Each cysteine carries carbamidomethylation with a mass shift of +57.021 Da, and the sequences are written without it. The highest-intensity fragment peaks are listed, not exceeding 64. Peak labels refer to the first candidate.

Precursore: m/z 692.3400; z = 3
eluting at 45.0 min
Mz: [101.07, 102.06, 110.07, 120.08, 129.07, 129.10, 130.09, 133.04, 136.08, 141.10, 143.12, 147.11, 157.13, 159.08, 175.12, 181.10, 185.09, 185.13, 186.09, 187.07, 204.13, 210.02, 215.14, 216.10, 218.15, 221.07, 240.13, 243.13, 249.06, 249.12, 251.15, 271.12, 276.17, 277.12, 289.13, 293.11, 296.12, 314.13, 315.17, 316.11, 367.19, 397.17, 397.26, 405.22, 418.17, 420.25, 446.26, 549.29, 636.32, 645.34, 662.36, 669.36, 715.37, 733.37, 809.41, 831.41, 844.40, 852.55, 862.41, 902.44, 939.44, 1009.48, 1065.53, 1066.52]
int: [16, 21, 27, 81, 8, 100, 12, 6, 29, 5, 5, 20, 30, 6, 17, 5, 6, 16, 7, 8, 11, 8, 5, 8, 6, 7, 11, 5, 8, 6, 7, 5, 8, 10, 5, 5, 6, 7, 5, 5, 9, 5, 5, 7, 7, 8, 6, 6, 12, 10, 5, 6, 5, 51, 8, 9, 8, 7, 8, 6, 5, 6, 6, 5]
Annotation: 101.07 immonium Q | 102.06 immonium E | 120.08 immonium F | 129.10 y1-H2O | 130.09 y1-NH3 | 147.11 y1 | 218.15 y2 | 276.17 b2 | 296.12 int. EPS-H2O | 314.13 int. EPS | 367.19 y7^2+ | 405.22 b3 | 420.25 y4 | 549.29 y5 | 636.32 y6 | 662.36 b5-H2O | 715.37 y7-H2O | 733.37 y7 | 809.41 b6 | 844.40 y8-H2O | 862.41 y8 | 1009.48 y9 | 1065.53 b9
Plausible peptides: {"FKEKFEAGQFEPSETTAK at M+1": "60%", "FKEKFEAGQ(+0.98)FEPSETTAK": "30%"}
Either deamidation, or the instrument picked a heavier isotope.
Protein: Cytochrome c oxidase assembly factor 6 homolog (COA6, Q5JTJ3)
Location: 107-124
Taxon: Homo sapiens
Measured neutral mass: 2073.998 Da (M+1 peak)

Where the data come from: Organism of origin: Homo sapiens. Sample conditions: material: peripheral blood mononuclear cells; treatment: inflammatory stimulation plus dexamethasone; extract: cytoplasmic proteins. Digestion enzyme: trypsin. For these spectra the fragmentation method was HCD.